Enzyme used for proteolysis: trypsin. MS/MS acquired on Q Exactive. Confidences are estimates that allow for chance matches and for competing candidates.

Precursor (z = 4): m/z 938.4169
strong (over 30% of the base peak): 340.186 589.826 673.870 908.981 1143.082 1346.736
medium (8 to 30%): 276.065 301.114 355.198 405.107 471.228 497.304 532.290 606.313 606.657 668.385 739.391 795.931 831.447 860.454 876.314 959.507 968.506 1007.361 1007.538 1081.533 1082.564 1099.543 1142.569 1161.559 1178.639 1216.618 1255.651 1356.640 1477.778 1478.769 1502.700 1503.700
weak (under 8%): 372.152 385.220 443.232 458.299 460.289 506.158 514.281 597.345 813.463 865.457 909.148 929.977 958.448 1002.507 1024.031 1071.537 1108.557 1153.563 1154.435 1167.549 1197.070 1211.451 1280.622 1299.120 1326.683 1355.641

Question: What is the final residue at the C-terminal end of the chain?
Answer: R (arginine).

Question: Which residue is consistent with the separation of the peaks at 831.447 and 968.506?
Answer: Peak-to-peak difference 137.059; matches histidine (H), residue mass 137.059.

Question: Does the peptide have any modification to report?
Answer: Yes, the peptide is modified: oxidation on M9 and carbamidomethylation on C15.

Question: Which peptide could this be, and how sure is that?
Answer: DQGAGDQGM(ox)MFGFAC(cam)DETPELMPAPIHYAHAITR (90%) / DQGAGDQGMM(ox)FGFAC(cam)DETPELMPAPIHYAHAITR (10%)
Too few site-determining ions to place the modification firmly.

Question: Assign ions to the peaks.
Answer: {"C(cam)D internal": 276.065, "b3": 301.114, "PEL internal": 340.186, "b4": 372.152, "C(cam)DE internal": 405.107, "y4": 460.289, "PELM internal": 471.228, "C(cam)DET internal": 506.158, "y9-H2O^2": 532.290, "y10^2": 589.826, "y5": 597.345, "y6": 668.385, "y12^2": 673.870, "y13^2": 739.391, "y14^2": 795.931, "y7": 831.447, "y15^2": 860.454, "b9": 876.314, "y16^2": 908.981, "y17^2": 959.507, "y8": 968.506, "b10": 1007.361, "y18^2": 1024.031, "y19^2": 1081.533, "b11": 1154.435, "y20^2": 1161.559, "y10": 1178.639, "y21^2": 1197.070, "b12": 1211.451, "y23^2": 1299.120, "y12": 1346.736, "y13": 1477.778, "y13 13C": 1478.769, "y26-H2O^2": 1502.700}

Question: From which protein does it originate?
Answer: S-adenosylmethionine synthase (metK, Q1CY83), residues 113 to 146.

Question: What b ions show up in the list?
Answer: b3, b4, b9, b10, b11 and b12.

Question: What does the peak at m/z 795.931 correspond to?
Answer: For m/z 795.931, the assignment is y14^2: the last 14 residues (LMPAPIHYAHAITR), charge 2+.